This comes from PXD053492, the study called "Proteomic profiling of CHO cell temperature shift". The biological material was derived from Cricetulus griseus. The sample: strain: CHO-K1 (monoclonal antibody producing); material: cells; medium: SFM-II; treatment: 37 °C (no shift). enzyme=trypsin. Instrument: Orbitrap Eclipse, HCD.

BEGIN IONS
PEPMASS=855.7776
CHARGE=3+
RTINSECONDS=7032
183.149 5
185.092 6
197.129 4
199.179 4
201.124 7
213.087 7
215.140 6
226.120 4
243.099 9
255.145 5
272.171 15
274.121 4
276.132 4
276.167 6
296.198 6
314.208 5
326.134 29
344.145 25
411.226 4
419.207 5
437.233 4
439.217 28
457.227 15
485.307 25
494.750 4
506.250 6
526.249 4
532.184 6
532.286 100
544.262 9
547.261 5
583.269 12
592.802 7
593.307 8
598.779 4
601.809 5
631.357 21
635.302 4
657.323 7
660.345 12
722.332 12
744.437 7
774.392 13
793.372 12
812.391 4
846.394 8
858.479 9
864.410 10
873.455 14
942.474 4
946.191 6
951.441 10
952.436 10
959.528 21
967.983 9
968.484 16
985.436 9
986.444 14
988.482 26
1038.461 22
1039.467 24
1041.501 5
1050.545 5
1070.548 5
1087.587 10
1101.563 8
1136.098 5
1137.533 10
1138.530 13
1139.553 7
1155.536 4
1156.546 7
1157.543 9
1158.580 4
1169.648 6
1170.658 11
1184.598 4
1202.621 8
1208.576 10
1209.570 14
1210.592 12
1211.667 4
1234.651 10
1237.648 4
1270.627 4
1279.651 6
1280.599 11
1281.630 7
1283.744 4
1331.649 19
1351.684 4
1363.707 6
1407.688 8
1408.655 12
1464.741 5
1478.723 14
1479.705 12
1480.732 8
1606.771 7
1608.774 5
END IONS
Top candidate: RFDGALNVDLTEFQTNLVPYPR 99%
Modified residues: none
Formula: C116H177N31O35
Calculated monoisotopic mass: 2564.3023 Da
Precursor mass error: +3.4 ppm
Matched intensity: 40%
Bonds covered: 16 of 21
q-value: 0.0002
Neutral mass: 2564.311 Da
Peptide ends: one end was not made by the enzyme
Residues whose order the peaks leave open: R1-D3, G4-A5, P19-Y20, P21-R22
Fragment ions:
y2: 272.171
y4: 532.286
y5: 631.357
y6: 744.437
y7: 858.479
y8: 959.528
y9: 1087.587
y10: 1234.651
y11: 1363.707
y12: 1464.741
b3: 419.207
b5: 547.261
b6: 660.345
b7: 774.392
b8: 873.455
b8^2: 437.233
b9: 988.482
b9^2: 494.750
b10: 1101.563
b11: 1202.621
b11^2: 601.809
b12: 1331.649
b13: 1478.723
b14: 1606.771
b17^2: 967.983
y2-NH3: 255.145
y9-NH3: 1070.548
b11-H2O: 1184.598
b11-H2O^2: 592.802
b12-H2O^2: 657.323
b11-H2O^2 M+1: 593.307
b17^2 M+1: 968.484